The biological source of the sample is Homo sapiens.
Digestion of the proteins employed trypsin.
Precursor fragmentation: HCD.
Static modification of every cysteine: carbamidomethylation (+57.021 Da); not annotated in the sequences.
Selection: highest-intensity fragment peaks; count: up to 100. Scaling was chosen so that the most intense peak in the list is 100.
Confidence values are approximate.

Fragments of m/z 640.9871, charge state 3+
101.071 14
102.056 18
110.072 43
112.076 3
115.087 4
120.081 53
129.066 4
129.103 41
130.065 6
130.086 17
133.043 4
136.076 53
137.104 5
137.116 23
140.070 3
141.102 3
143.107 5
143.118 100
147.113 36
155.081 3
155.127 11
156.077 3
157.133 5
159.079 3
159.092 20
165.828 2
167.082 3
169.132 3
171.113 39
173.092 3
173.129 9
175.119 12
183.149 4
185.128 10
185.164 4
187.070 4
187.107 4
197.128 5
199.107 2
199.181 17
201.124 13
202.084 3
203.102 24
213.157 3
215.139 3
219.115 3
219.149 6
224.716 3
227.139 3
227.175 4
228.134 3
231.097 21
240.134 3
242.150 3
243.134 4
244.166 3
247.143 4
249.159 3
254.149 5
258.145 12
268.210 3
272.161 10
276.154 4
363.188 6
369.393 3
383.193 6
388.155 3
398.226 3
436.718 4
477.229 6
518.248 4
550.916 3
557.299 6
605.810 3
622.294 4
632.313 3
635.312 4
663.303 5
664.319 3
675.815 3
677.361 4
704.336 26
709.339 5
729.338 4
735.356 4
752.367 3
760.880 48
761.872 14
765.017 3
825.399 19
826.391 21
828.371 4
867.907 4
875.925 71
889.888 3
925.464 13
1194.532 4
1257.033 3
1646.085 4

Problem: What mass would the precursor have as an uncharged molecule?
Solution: (m/z − 1.00728) × 3 = 1919.939 Da.

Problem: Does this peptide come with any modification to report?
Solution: Yes, as follows: deamidation on Q16.

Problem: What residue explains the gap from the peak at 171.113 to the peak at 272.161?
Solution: The peaks are 101.048 apart, matching threonine (T) with residue mass 101.048.

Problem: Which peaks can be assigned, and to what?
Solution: 147.113 y1, 276.154 y2, 363.188 y3, 477.229 y4, 663.303 y5, 1194.532 y10, 704.336 y12^2, 760.880 y13^2, 825.399 y14^2, 875.925 y15^2, 925.464 y16^2, 171.113 b2, 272.161 b3, 129.103 y1-H2O, 130.086 y1-NH3, 258.145 y2-H2O, 173.092 y3-H2O^2, 752.367 y13-NH3^2, 254.149 b3-H2O, 383.193 b4-H2O, 143.118 a2, 244.166 a3, 635.312 parent-NH3^3, 173.129 int VT-CO, 201.124 int VT, 202.084 int NS, 203.102 int TE-CO, 215.139 int EL-CO, 231.097 int TE, 240.134 int PAA, 243.134 int EL, 102.056 Imm-E, 136.076 Imm-Y, 159.092 Imm-W

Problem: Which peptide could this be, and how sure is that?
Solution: AVTELGRPAAEYWNSQ(+0.98)K (99%)

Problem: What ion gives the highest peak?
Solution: The annotation at m/z 143.118 is a2, which stands for the first 2 residues (AV), charge 1+, minus CO.

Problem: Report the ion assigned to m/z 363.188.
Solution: m/z 363.188, ion y3, the last 3 residues (SQK), charge 1+.

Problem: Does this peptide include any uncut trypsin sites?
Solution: No, none.